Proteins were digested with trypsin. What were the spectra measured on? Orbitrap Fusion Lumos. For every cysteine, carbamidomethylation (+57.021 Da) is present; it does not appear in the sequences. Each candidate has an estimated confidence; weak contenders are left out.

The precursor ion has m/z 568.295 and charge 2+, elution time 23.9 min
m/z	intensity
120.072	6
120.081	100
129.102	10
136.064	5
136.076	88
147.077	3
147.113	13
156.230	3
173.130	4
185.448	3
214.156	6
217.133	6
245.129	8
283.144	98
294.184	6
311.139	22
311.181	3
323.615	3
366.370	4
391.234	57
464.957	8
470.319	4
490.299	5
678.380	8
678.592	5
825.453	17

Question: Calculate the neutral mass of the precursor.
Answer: 1134.575 Da, where the mass equals 2 times (m/z − 1.00728).

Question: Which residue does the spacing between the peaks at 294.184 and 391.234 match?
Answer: Difference 97.050, in line with proline (P) (residue mass 97.053).

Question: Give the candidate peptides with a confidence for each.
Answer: {"FYFSTVPFK": "99%"}

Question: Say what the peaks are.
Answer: [(120.081, "imm F"), (129.102, "y1-18"), (136.076, "imm Y"), (147.113, "y1"), (217.133, "internal PF-28"), (245.129, "internal PF"), (283.144, "a2"), (294.184, "y2"), (311.139, "b2"), (391.234, "y3"), (490.299, "y4"), (678.380, "y6"), (825.453, "y7")]

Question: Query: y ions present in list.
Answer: y1, y2, y3, y4, y6 and y7.

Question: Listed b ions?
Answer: b2.

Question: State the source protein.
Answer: Nuclear pore complex protein Nup155 (nup155.L, Q7ZWL0), residues 362 to 370.

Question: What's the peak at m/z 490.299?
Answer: m/z 490.299 = y4; the last 4 residues (VPFK), charge 1+.